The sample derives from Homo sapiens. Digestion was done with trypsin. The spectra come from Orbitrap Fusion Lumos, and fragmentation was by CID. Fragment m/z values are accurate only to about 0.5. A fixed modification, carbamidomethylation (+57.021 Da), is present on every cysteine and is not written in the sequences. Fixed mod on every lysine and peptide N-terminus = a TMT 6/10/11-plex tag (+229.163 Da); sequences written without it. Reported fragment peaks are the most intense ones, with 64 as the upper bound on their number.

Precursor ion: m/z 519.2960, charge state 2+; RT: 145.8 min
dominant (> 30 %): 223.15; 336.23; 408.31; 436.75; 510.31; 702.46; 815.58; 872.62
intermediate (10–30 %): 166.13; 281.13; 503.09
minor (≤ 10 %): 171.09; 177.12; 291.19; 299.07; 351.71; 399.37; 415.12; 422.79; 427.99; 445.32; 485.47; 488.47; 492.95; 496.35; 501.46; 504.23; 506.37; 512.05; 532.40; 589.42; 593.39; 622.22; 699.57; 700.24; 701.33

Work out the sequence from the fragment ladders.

Since the precursor at m/z 519.2960 has charge 2+, its neutral mass is 1036.577 Da.

y series, read from the C-terminus, beginning at water plus a proton (19.018):
y1 166.13: +147.11 = F
y2 223.15: +57.02 = G
y3 336.23: +113.08 = L/I
Between the last y ion and the whole peptide (MH+): 701.35 = tentatively D + K(+229.16), after taking off the terminal +229.16, order unknown

b ions, from the N-terminus, starting at a proton (1.007):
b2 445.32: +444.31 = tentatively N + T, or Q + S, after taking off the terminal +229.16, order unknown
b3 532.40: +87.08 = S
b4 589.42: +57.02 = G
b5 702.46: +113.04 = L/I
b6 815.58: +113.12 = L/I
b7 872.62: +57.04 = G
Step from the final b ion to the whole peptide (MH+ - H2O): 146.95 = F

Sequence with mass gaps: {444.31}SGLLGF. L = Leu or Ile.

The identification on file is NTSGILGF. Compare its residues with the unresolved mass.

[TMT6plex]-NT weighs 444.254, for the gap of 444.31.
Whole peptide: calculated 1036.576 Da, measured 1036.577.

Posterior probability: 0.99
Annotated peaks: 166.13 y1 | 223.15 y2 | 336.23 y3 | 445.32 b2 | 510.31 prec-H2O++ | 532.40 b3 | 589.42 b4 | 702.46 b5 | 815.58 b6 | 872.62 b7